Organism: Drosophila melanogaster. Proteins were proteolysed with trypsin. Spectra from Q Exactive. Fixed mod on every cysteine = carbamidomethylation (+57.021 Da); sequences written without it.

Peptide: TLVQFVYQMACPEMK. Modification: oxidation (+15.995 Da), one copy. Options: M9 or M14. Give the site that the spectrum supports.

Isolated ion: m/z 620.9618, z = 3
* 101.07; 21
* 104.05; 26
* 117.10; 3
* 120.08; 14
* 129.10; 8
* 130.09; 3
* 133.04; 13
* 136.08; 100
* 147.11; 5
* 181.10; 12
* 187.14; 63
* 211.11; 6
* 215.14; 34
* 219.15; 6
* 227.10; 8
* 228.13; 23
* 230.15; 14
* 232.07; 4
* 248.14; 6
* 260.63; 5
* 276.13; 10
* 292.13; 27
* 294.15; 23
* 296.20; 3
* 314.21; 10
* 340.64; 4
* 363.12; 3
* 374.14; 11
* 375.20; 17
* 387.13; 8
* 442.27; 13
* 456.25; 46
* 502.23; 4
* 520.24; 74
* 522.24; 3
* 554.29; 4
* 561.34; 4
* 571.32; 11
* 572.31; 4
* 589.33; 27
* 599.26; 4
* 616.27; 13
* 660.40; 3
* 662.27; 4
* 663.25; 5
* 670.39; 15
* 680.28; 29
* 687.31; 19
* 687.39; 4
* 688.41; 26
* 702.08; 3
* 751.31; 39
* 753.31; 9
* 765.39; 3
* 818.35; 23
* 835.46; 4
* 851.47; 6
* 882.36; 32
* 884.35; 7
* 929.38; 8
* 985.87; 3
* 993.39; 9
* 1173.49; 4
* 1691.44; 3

Supporting ion data: y4 at 520.24, y5 at 680.28 and y6 at 751.31. Fit: M14, not M9. Modified at M14: TLVQFVYQMACPEM(ox)K.

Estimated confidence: confident
Peak labels: 147.11 is y1; 294.15 is y2; 520.24 is y4; 260.63 is y4++; 680.28 is y5; 340.64 is y5++; 751.31 is y6; 882.36 is y7; 1173.49 is y9; 215.14 is b2; 314.21 is b3; 442.27 is b4; 589.33 is b5; 688.41 is b6; 851.47 is b7; 129.10 is y1-H2O; 130.09 is y1-NH3; 230.15 is y2-CH4SO; 456.25 is y4-CH4SO; 502.23 is y4-H2O; 662.27 is y5-H2O; 663.25 is y5-NH3; 687.31 is y6-CH4SO; 818.35 is y7-CH4SO; 993.39 is y8-NH3; 296.20 is b3-H2O; 571.32 is b5-H2O; 572.31 is b5-NH3; 670.39 is b6-H2O; 187.14 is a2; 561.34 is a5; 660.40 is a6; 227.10 is internal-PE; 228.13 is internal-VQ; 232.07 is internal-AC; 248.14 is internal-QF-CO; 276.13 is internal-QF; 292.13 is internal-YQ; 363.12 is internal-MAC; 374.14 is internal-PEM(ox); 375.20 is internal-VQF; 387.13 is internal-CPE; 522.24 is internal-VYQM; 101.07 is immonium Q; 104.05 is immonium M; 120.08 is immonium F; 133.04 is immonium C(cam); 136.08 is immonium Y